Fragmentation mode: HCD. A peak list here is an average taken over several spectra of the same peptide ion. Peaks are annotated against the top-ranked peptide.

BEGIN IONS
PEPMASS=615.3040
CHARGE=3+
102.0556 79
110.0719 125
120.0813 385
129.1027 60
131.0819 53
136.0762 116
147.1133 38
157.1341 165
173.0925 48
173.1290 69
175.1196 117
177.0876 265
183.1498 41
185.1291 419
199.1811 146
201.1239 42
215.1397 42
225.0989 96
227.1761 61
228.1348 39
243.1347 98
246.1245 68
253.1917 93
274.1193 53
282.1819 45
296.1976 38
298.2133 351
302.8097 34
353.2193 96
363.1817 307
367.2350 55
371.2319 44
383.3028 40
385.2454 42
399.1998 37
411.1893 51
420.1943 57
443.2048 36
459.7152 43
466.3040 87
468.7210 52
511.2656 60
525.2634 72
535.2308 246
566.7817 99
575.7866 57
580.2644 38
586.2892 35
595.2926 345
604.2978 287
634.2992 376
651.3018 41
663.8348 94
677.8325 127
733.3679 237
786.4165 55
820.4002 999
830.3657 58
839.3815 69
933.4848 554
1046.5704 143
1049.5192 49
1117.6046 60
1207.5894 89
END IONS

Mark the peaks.
F immonium = 120.08 | b12-H2O²⁺ = 595.29 | b12²⁺ = 604.30 | y2 = 177.09 | b13²⁺ = 677.83 | H immonium = 110.07 | b11-H2O²⁺ = 566.78 | b2 = 225.10 | b12 = 1207.59 | E immonium = 102.06 | b10²⁺ = 525.26 | b8 = 839.38 | b8²⁺ = 420.19 | b11²⁺ = 575.79 | b9²⁺ = 468.72 | b8-H2O²⁺ = 411.19 | b10 = 1049.52 | b9-H2O²⁺ = 459.72 | b6 = 651.30 | b5 = 580.26 | b4 = 443.20 | y17³⁺ = 586.29

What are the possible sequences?
SHFAHATSPLTGFLEASA
Confidence: 99%